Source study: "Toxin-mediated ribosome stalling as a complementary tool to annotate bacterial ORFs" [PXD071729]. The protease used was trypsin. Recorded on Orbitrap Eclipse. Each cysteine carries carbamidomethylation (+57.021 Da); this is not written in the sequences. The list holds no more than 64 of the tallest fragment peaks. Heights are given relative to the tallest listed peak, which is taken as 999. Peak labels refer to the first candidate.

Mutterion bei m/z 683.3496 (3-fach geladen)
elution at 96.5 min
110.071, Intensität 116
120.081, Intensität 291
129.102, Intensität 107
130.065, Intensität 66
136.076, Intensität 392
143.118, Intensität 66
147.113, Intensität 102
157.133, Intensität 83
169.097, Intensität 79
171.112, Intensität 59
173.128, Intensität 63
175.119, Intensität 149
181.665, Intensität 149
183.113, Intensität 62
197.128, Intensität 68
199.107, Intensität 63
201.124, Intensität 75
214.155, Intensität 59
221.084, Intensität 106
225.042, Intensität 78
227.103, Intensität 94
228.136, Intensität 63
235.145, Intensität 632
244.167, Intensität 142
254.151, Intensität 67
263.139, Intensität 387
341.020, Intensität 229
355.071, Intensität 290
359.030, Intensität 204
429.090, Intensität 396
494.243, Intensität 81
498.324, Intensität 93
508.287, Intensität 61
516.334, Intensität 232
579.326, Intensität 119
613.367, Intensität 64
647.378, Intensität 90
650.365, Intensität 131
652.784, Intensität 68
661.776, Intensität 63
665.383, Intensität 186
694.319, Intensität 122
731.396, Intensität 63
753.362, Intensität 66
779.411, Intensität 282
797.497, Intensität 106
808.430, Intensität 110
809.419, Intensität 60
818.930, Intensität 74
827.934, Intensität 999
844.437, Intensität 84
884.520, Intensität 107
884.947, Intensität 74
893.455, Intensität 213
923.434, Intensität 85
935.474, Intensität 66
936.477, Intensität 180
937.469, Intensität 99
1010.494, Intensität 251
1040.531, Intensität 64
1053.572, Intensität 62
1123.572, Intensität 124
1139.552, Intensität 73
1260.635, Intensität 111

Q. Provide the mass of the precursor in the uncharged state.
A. Multiplying (m/z − 1.00728) by 3 gives a neutral mass of 2047.027 Da.

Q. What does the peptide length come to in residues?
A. Residue count: 19.

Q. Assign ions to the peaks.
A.
- 175.119: y1
- 508.287: y4
- 579.326: y5
- 650.365: y6
- 808.430: y8
- 1010.494: y10
- 1123.572: y11
- 1260.635: y12
- 779.411: y15^2
- 827.934: y16^2
- 893.455: y17^2
- 263.139: b2
- 937.469: b18^2
- 818.930: y16-H2O^2
- 884.947: y17-NH3^2
- 235.145: a2
- 173.128: int SL-CO
- 183.113: int SL-H2O
- 201.124: int SL
- 110.071: immonium H
- 120.081: immonium F
- 136.076: immonium Y

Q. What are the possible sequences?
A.
1. YVMPPSLHLSDSAAASVFR, 99%

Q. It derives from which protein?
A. Transcriptional regulator Rv0485 (Rv0485, P9WKV1), residues 26 to 44.

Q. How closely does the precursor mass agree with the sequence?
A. The mass error is +3.5 ppm, as the calculated m/z is 683.3472.

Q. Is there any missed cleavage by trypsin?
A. Zero missed sites.

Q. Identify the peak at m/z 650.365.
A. Peak m/z 650.365 -> y6: the last 6 residues (AASVFR), charge 1+.